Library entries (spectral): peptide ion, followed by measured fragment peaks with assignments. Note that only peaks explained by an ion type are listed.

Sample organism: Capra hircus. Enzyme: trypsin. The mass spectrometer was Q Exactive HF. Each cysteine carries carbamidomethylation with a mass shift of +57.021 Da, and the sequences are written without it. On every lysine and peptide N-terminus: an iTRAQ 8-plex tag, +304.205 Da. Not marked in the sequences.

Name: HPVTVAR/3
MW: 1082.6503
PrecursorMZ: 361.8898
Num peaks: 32
110.071 999 imm. H
112.087 41 imm. R-NH3
158.092 107 y1-NH3+
169.133 589 int PV-CO
171.113 18 int VA
173.128 143 int VT-CO
175.119 355 y1+
183.112 24 int VT-H2O
197.128 140 int PV
201.123 116 int VT
221.637 76 b1++
229.129 219 y2-NH3+
246.156 70 y2+
270.162 13 b2++
272.161 27 int TVA
280.164 59 int PVT-H2O
298.176 100 int PVT
312.697 12 y6-H2O++
319.697 11 b3++
321.701 12 y6++
328.196 37 y3-NH3+
345.224 73 y3+
397.244 18 int PVTV
414.273 156 a1+
428.260 10 y4-H2O+
429.246 35 y4-NH3+
442.267 191 b1+
446.272 590 y4+
527.333 39 y5-H2O+
545.340 353 y5+
625.367 17 y6-NH3+
642.393 191 y6+
Estimated confidence: 99%

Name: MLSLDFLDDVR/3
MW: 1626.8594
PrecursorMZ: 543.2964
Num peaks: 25
104.053 87 imm. M
158.093 80 y1-NH3+
173.129 178 int LS-CO
175.118 388 y1+
183.112 43 int LS-H2O
201.124 122 int LS
229.120 58 int LD
235.108 157 int DF-CO
257.162 80 y2-NH3+
263.103 60 int DF
274.188 999 y2+
305.210 157 tag ion
316.150 60 int SLD
344.145 87 int LDD
389.215 137 y3+
408.254 139 a1+
436.249 744 b1+
504.241 156 y4+
549.336 205 b2+
617.326 208 y5+
618.355 309 b3-H2O+
636.364 154 b3+
764.395 258 y6+
864.481 133 b5+
879.424 169 y7+
Estimated confidence: 90%

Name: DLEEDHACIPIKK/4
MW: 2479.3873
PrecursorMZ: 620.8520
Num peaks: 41
102.055 73 imm. E
110.071 999 imm. H
133.043 25 imm. C(cam)
181.109 24 int HA-CO
183.149 50 int IP-CO
209.104 53 int HA
211.144 16 int IP
225.098 52 int DH-CO
232.075 64 int AC
246.127 88 int CI-CO
253.093 37 int DH
274.123 16 int CI
305.209 69 tag ion
369.134 18 int HAC
382.136 19 int EDH
420.236 325 b1+
442.310 44 y2++
451.315 187 y1+
498.851 18 y3++
505.324 24 a2+
513.241 55 b6-H2O++
522.250 328 b6++
533.320 121 b2+
547.378 249 y4++
548.765 22 b7-H2O++
557.768 159 b7++
603.920 28 y5++
634.368 27 a3+
637.783 119 b8++
643.442 30 int PIK
662.362 155 b3+
683.939 23 y6++
719.456 20 y7++
763.407 21 a4+
791.404 108 b4+
883.608 23 y2+
888.418 23 b5-H2O+
906.433 563 b5+
1043.494 23 b6+
1093.747 66 y4+
1114.532 19 b7+
Estimated confidence: 99%

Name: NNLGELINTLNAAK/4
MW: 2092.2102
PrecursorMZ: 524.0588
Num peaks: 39
102.055 121 imm. E
143.082 27 int AA
158.093 81 int NA-CO
159.077 48 int GE-CO
186.088 64 int NA
187.072 194 int GE
197.129 37 int TL-H2O
198.087 104 int NT-H2O
199.181 94 int LI-CO
200.140 48 int NL-CO
215.140 60 int TL
216.098 154 int NT
227.173 22 int LI
228.135 123 int NL
243.134 41 int EL
300.155 131 int LGE
305.209 97 tag ion
329.182 81 int INT
391.260 31 a1+
419.252 481 b1+
451.315 518 y1+
505.300 164 a2+
516.272 74 b2-NH3+
522.352 309 y2+
533.296 999 b2+
593.388 116 y3+
618.385 60 a3+
646.379 123 b3+
686.371 28 b4-NH3+
690.415 23 y4-NH3+
703.402 112 b4+
707.433 209 y4+
804.449 30 a5+
815.417 98 b5-NH3+
820.525 30 y5+
832.445 347 b5+
928.501 56 b6-NH3+
945.534 148 b6+
1058.605 43 b7+
Estimated confidence: 99%